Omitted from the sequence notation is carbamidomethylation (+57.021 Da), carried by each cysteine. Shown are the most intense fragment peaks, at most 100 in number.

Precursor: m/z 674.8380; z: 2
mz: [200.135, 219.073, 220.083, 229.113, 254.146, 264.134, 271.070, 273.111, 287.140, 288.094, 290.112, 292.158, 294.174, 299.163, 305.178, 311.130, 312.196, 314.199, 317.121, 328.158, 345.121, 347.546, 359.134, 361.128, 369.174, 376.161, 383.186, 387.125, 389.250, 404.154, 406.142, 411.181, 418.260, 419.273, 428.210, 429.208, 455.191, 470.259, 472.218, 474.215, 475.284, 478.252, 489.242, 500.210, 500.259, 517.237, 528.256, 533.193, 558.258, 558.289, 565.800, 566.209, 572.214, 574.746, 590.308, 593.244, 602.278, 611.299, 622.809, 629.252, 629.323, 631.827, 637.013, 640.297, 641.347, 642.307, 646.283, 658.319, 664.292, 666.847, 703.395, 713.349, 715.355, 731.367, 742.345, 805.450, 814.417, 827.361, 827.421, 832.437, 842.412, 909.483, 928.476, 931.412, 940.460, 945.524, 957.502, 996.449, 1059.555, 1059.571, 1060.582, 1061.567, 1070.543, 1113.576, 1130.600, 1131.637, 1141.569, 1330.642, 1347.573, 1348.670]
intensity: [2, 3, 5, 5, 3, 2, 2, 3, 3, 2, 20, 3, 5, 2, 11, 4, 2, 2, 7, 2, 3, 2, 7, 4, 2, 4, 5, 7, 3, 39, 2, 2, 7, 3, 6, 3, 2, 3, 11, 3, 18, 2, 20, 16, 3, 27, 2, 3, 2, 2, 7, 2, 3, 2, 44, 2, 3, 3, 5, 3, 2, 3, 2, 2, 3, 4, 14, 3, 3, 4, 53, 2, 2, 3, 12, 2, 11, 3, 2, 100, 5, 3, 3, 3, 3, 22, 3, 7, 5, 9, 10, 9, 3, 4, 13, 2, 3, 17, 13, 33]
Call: SMANIELDGLTGK [0.99]
Monoisotopic mass: 1347.6704 Da | Mass error: -6.6 ppm | Matched intensity: 67% | Backbone bonds with an ion: 9 of 12 | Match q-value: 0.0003
Fragment annotation: 290.112 b3; 305.178 y3; 376.161 a4; 387.125 b4-NH3; 404.154 b4; 418.260 y4; 428.210 internal-ANIE; 470.259 internal-NIEL; 475.284 y5; 489.242 a5; 500.210 b5-NH3; 517.237 b5; 565.800 y11^2; 590.308 y6; 622.809 y12-NH3^2; 629.252 b6-NH3; 646.283 b6; 703.395 y7; 742.345 b7-NH3; 814.417 y8-H2O; 832.437 y8; 928.476 y9-NH3; 931.412 b9; 945.524 y9; 1059.571 y10; 1060.582 y10 isotope; 1113.576 y11-NH3; 1130.600 y11; 1348.670 precursor

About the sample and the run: Enzyme used for proteolysis: trypsin.